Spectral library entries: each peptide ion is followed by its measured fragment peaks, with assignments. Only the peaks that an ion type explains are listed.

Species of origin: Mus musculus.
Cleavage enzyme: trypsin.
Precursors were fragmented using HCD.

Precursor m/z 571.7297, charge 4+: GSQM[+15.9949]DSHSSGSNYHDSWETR
[145.061, 299] = b2
[175.119, 279] = y1
[216.098, 95] = SQ internal
[225.098, 104] = SH internal
[255.109, 120] = b3-H2O
[276.167, 648] = y2
[371.134, 76] = b7-H2O++
[405.209, 74] = y3
[465.706, 409] = y7++
[517.171, 75] = b5-H2O
[535.716, 122] = y18++++
[554.901, 192] = y14+++
[557.474, 111] = y19++++
[557.728, 74] = y19++++ isotope
[557.974, 126] = y19++++ 2nd isotope
[558.226, 84] = y19++++ 3rd isotope
[567.227, 296] = p-H2O++++
[567.478, 426] = p-NH3++++
[583.912, 362] = y15+++
[591.288, 138] = y4
[622.254, 376] = y16+++
[671.266, 732] = y17+++
[676.287, 194] = y11++
[676.787, 217] = y11++ isotope
[678.319, 497] = y5
[713.954, 134] = y18+++
[719.802, 398] = y12++
[754.316, 83] = y13-H2O++
[754.812, 197] = y13-NH3++
[763.319, 728] = y13++
[763.827, 1000] = y13++ isotope
[793.347, 944] = y6
[831.848, 112] = y14++
[832.350, 126] = y14++ isotope
[930.405, 324] = y7
[932.875, 88] = y16++
Certainty: 99%